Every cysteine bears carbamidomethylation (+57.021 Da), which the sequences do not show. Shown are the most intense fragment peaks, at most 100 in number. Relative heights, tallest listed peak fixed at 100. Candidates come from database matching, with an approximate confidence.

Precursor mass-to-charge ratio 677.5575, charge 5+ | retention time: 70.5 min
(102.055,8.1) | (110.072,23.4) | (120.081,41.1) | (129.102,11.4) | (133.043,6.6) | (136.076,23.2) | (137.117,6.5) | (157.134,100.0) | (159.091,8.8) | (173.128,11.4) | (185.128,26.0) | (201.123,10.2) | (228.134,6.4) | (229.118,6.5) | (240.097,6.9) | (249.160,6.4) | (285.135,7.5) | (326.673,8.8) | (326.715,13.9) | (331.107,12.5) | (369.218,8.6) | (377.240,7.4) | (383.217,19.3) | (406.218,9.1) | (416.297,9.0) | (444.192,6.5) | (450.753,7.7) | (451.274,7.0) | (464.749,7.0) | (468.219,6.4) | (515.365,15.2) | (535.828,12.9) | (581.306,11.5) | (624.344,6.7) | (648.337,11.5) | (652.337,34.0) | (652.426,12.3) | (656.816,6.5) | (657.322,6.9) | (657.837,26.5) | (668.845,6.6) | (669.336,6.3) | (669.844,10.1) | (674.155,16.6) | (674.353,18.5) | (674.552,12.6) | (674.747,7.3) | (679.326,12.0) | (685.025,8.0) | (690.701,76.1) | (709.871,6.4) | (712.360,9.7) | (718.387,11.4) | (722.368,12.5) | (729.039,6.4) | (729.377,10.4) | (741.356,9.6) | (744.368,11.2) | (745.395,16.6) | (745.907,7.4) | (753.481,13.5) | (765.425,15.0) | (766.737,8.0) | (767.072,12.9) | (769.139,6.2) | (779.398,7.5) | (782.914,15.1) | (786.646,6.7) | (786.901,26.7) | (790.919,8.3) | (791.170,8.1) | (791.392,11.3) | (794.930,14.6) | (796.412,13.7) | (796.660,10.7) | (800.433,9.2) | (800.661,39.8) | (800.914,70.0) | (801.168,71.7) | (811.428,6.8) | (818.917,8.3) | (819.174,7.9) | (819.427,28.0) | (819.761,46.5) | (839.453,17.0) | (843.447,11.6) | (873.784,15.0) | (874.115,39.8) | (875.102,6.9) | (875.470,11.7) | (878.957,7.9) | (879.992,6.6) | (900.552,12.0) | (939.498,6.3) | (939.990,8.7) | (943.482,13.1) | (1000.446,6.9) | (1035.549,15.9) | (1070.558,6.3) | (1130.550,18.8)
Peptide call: AISKDHLYGTLDPNTREWTDGLFTHVLRK
Chance of being right: 0.99
Mass error: +2.6 ppm
Share of listed intensity explained: 51%
Cleavages seen: 13 of 28
Source protein: Cytoplasmic dynein 1 heavy chain 1 (DYNC1H1, Q14204)
Position in protein: 2258-2286
Protein's organism: Homo sapiens
Observed mass: 3382.751 Da
Labelled peaks:
102.055 → imm. E
110.072 → imm. H
120.081 → imm. F
129.102 → y1-18
136.076 → imm. Y
157.134 → a2
159.091 → imm. W
185.128 → b2
326.673 → b6^2
326.715 → y5^2
377.240 → y6^2
383.217 → b7^2
416.297 → y3
464.749 → b8^2
468.219 → internal-SKDH
515.365 → y4
535.828 → y9^2
624.344 → a6
652.337 → b6
652.426 → y5
657.837 → b12^2
674.155 → precursor-17^5
674.353 → precursor-17^5 isotope
674.552 → precursor-17^5 2nd isotope
674.747 → precursor-17^5 3rd isotope
690.701 → y17^3
729.039 → y18^3
729.377 → y18^3 isotope
753.481 → y6
765.425 → b7
766.737 → y19^3
767.072 → y19^3 isotope
819.427 → y21^3
819.761 → y21^3 isotope
873.784 → y22^3
874.115 → y22^3 isotope
900.552 → y7
1035.549 → y17^2

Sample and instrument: The sample originates from Homo sapiens. Sample conditions: extract: whole proteome; method: triplex SILAC (light/medium/heavy), basic reversed-phase fractionation, Q Exactive; silac mix: light lenalidomide 1 uM, medium lenalidomide 10 uM, heavy DMSO; fraction: 04. Digestion was done with trypsin. Precursors were fragmented using HCD.